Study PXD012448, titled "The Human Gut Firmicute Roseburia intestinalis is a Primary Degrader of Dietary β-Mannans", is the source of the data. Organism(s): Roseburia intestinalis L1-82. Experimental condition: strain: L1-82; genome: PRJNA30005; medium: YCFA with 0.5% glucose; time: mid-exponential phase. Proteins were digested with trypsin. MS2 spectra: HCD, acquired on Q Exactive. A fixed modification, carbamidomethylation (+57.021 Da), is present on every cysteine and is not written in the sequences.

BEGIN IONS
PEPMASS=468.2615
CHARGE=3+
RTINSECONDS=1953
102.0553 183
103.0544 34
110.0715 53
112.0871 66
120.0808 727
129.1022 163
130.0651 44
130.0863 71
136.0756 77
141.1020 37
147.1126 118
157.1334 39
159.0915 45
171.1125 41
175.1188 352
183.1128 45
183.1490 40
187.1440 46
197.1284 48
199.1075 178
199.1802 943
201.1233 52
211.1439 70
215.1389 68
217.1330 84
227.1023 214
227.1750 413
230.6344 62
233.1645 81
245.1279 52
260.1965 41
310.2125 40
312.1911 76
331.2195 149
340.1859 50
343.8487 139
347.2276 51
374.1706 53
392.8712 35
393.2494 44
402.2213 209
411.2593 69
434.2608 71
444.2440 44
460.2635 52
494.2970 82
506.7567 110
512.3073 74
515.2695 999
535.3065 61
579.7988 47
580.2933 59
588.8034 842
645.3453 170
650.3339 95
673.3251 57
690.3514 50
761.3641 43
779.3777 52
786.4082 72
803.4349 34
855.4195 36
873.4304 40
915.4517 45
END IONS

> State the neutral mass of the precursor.
1401.763 Da = 3 × (m/z − 1.00728).

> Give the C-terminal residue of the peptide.
R (arginine).

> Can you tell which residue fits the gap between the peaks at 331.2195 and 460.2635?
The peaks are 129.0440 apart, matching glutamate (E) with residue mass 129.0426.

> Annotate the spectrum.
immonium E 102.0553 | immonium R-NH3 112.0871 | immonium F 120.0808 | y1 175.1188 | int. LT-CO 187.1440 | int. LT-H2O 197.1284 | int. PE-CO 199.1075 | a2 199.1802 | int. LT 215.1389 | int. FP-CO 217.1330 | int. PE 227.1023 | b2 227.1750 | y3^2 230.6344 | int. FP 245.1279 | y2 331.2195 | int. PEL 340.1859 | y8^3 343.8487 | int. FPE 374.1706 | y9^3 392.8712 | y6^2 402.2213 | y3 460.2635 | y8-NH3^2 506.7567 | y8^2 515.2695 | y9-H2O^2 579.7988 | y9-NH3^2 580.2933 | y9^2 588.8034 | y10^2 645.3453 | y5-NH3 673.3251 | y5 690.3514 | y6-NH3 786.4082 | y6 803.4349 | y7-NH3 915.4517

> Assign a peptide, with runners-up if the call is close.
LLFPELTEERR 0.99